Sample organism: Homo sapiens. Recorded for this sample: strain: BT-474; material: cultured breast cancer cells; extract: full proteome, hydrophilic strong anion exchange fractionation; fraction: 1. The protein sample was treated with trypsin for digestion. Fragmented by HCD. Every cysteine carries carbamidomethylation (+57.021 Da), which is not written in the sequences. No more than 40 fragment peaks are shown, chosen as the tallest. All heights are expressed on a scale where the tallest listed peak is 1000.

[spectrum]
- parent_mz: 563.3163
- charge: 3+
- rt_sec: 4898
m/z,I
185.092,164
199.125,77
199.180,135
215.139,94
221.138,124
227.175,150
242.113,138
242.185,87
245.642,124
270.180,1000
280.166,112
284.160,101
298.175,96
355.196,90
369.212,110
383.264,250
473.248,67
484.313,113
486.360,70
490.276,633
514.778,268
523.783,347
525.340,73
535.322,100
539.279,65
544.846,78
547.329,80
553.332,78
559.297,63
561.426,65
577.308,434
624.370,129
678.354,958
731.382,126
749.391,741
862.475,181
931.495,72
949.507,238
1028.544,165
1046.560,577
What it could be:
- (+43.01)-LLLTSAPSLATSPAFR: confident
Chemical formula: C76H126N20O23
Theoretical neutral mass: 1686.9305 Da
Precursor error: -2.0 ppm
Bond coverage: 11 of 15
Precursor neutral mass: 1686.927 Da
Order not fixed by the main ion series: L1-L2, P13-R16
Peak labels: PS internal 185.092; LL-CO internal 199.180; LT internal 215.139; LL internal 227.175; a2 242.185; y4^2 245.642; b2 270.180; PSL-H2O internal 280.166; PSL internal 298.175; APSL internal 369.212; b3 383.264; y4-NH3 473.248; b4 484.313; y4 490.276; y10-H2O^2 514.778; y10^2 523.783; b5-H2O 553.332; y11^2 559.297; y5 577.308; b6-H2O 624.370; y6 678.354; y7-H2O 731.382; y7 749.391; y8 862.475; y9-H2O 931.495; y9 949.507; y10-H2O 1028.544; y10 1046.560